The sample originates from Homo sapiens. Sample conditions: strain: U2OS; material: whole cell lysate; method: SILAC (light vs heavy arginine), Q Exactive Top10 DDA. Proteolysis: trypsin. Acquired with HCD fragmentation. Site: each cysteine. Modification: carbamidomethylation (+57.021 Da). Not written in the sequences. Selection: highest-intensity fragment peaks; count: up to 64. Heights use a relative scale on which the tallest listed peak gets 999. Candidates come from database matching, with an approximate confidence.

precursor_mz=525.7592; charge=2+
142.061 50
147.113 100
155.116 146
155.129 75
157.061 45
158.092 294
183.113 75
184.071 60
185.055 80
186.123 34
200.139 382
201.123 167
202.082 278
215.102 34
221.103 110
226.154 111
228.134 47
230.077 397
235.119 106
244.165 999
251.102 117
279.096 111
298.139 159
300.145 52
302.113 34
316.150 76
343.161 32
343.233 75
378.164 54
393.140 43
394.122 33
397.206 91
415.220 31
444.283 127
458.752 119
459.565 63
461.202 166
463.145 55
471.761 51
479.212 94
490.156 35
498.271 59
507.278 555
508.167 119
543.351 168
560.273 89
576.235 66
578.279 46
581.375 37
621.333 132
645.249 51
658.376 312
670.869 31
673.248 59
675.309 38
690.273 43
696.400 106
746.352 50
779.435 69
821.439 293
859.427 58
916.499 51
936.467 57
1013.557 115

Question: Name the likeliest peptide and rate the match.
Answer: [Carbamyl]-GEYDVTVPK (0.99)

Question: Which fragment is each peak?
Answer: y1 +K at 147.11 | y2 +P at 244.17 | y3 +V at 343.23 | y4 +T at 444.28 | y5 +V at 543.35 | y6 +D at 658.38 | y7 +Y at 821.44 | b2 +[Carbamyl]-GE at 230.08 | b3 +Y at 393.14 | b4 +D at 508.17 | y2-H2O at 226.15 | b4-H2O at 490.16 | b6-H2O at 690.27 | a2 at 202.08 | int. DVT-H2O at 298.14 | int. DVT at 316.15 | int. YDV at 378.16 | int. DVTV at 415.22 | int. YDVT at 479.21

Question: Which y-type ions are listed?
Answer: y1, y2, y3, y4, y5, y6 and y7.

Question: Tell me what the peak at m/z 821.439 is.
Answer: The signal at m/z 821.439 is annotated y7: the last 7 residues (YDVTVPK), charge 1+.

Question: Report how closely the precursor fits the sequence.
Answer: The mass error is +0.9 ppm, as the calculated m/z is 525.7587.